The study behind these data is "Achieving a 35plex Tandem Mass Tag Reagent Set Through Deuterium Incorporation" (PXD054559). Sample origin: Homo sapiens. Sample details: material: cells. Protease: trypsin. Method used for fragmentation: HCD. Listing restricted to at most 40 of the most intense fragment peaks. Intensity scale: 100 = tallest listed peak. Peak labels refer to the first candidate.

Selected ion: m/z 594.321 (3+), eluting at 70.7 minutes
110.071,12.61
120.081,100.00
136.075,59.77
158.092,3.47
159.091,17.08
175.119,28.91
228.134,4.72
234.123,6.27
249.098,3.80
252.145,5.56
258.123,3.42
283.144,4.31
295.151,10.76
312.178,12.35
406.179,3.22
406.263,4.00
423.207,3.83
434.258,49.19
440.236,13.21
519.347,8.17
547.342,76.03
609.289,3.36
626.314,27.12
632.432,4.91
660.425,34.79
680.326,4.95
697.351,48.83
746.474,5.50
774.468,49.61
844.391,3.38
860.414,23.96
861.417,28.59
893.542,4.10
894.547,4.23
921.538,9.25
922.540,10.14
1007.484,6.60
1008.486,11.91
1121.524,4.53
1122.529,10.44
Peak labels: y1 +R = 175.119; y2 +H = 312.178; y3 +Q = 440.236; y4 +W = 626.314; y5 +A = 697.351; y6 +Y = 860.414; y7 +F = 1007.484; y8 +N = 1121.524; b1 +[TMTpro]-E = 434.258; b2 +L = 547.342; b3 +L = 660.425; b4 +N = 774.468; b5 +F = 921.538; y1-NH3 = 158.092; y2-NH3 = 295.151; y3-NH3 = 423.207; y4-NH3 = 609.289; y5-NH3 = 680.326; a1 = 406.263; a2 = 519.347; a3 = 632.432; a4 = 746.474; a5 = 893.542; int(LN) = 228.134; int(AW) = 258.123; immonium H = 110.071; immonium F = 120.081; immonium Y = 136.075; immonium W = 159.091; a5 13C = 894.547; b5 13C = 922.540
First choice: [TMTpro]-ELLNFYAWQHR
Estimated confidence: secure
PTMs: a TMTpro tag on the N-terminus | Elemental formula: C78[13C]7H122N20[15N]2O20 | Calculated mass: 1779.9381 Da | Bond coverage: 10 of 10 | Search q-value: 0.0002 | Protein: Ribosomal RNA-processing protein 7 homolog A (RRP7A, Q9Y3A4) | Protein's organism: Homo sapiens | Residues the ladder does not order: none